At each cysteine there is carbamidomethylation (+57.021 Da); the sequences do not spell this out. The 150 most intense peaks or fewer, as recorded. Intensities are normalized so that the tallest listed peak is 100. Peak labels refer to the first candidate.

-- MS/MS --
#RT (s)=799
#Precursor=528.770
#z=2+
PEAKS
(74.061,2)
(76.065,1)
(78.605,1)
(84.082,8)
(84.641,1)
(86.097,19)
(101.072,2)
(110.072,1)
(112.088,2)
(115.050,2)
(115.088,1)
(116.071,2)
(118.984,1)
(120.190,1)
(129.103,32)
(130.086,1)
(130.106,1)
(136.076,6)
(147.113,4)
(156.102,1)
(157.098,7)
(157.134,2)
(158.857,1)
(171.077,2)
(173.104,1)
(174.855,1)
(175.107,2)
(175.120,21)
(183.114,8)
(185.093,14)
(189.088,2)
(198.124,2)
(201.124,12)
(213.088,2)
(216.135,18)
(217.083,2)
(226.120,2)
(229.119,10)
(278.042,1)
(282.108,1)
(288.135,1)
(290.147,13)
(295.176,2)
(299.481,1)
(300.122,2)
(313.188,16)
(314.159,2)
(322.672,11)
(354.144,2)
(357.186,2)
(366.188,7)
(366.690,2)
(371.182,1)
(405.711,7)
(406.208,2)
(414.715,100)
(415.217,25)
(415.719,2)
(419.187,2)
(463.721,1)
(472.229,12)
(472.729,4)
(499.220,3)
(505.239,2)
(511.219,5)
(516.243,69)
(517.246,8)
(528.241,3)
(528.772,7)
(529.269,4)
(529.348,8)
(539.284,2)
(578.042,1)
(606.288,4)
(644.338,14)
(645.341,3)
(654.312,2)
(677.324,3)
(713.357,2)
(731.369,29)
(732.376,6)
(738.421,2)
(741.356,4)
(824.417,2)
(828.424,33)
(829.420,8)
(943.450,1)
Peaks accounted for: 175.120 -> y1 +R; 290.147 -> y2 +D; 419.187 -> y3 +E; 516.243 -> y4 +P; 644.338 -> y5 +K; 322.672 -> y5²⁺; 731.369 -> y6 +S; 366.188 -> y6²⁺; 828.424 -> y7 +P; 414.715 -> y7²⁺; 943.450 -> y8 +D; 472.229 -> y8²⁺; 229.119 -> b2 +LD; 499.220 -> y4-NH3; 314.159 -> y5-NH3²⁺; 713.357 -> y6-H2O; 357.186 -> y6-H2O²⁺; 405.711 -> y7-H2O²⁺; 201.124 -> a2; 528.772 -> precursor²⁺; 157.098 -> int PS-CO; 185.093 -> int PS; 198.124 -> int SK-H2O; 213.088 -> int DP; 216.135 -> int SK; 282.108 -> int DPS-H2O; 295.176 -> int PSK-H2O; 300.122 -> int DPS; 313.188 -> int PSK; 539.284 -> int PSKPE; 654.312 -> int PSKPED; 84.082 -> imm(K-NH3); 86.097 -> imm(L/I); 112.088 -> imm(R-NH3); 366.690 -> y6²⁺ M+1; 415.217 -> y7²⁺ M+1; 415.719 -> y7²⁺ M+2; 472.729 -> y8²⁺ M+1; 517.246 -> y4 M+1; 529.269 -> precursor²⁺ M+1; 645.341 -> y5 M+1; 732.376 -> y6 M+1
Proposed sequence: LDPSKPEDR - 0.99
Modifications: none | Molecular formula: C44H73N13O17 | Calculated monoisotopic mass: 1055.5247 Da | Protein: Uncharacterized protein (FUG_LOCUS421355, A0A2H3HCL8) | Position in protein: 388-396 | Organism: Gibberella zeae

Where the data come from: Origin (species): Fusarium graminearum. Sample conditions: extract: stress granule-enriched fraction. Digestion of the proteins employed trypsin. Measured on Q Exactive.